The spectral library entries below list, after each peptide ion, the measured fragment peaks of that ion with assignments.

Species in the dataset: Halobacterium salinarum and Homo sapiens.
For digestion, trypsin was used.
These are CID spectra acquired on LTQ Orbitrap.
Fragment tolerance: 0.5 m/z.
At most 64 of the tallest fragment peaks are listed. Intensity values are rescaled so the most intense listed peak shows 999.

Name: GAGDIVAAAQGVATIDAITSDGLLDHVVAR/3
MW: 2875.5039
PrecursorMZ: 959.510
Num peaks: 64
382.0 63
414.0 43 b5
467.0 29
490.4 30
495.0 46 b6-18
513.0 63 b6
538.2 30
566.2 32 b7-18
584.2 86 b7
627.2 46
637.2 85 b8-18
655.2 131 b8
696.3 30 y6
708.3 99 b9-18
726.2 165 b9
727.1 28 b9 M+1
791.3 31
836.3 82 b10-18
837.3 60
847.9 39 y16^2
854.3 250 b10
855.3 43 b10 M+1
898.4 223 y17^2
899.3 32
911.3 60 b11
912.3 29 b11 M+1
924.9 52
934.0 251 y18^2
934.5 137
979.5 63 y9
983.6 250 y19^2
984.1 52
992.5 29 b12-18
1002.9 45
1010.2 117 b12
1011.5 50
1012.0 784 y20^2
1012.6 372
1013.9 31
1067.4 166 y21-17^2 or y21-18^2
1067.9 54
1068.4 31
1076.1 548 y21^2
1076.7 110
1077.4 31 y10-17
1081.3 69
1094.6 32 y10
1102.8 58
1111.5 551
1112.0 659 y22^2
1138.3 39
1147.0 703 y23^2
1147.6 432
1173.3 37
1174.1 60
1182.5 999 b14 or y24^2
1183.1 694
1184.2 48
1223.5 50
1232.1 665 y25^2
1232.6 338
1233.3 55
1288.5 61
1289.0 58
Conf.: 0.99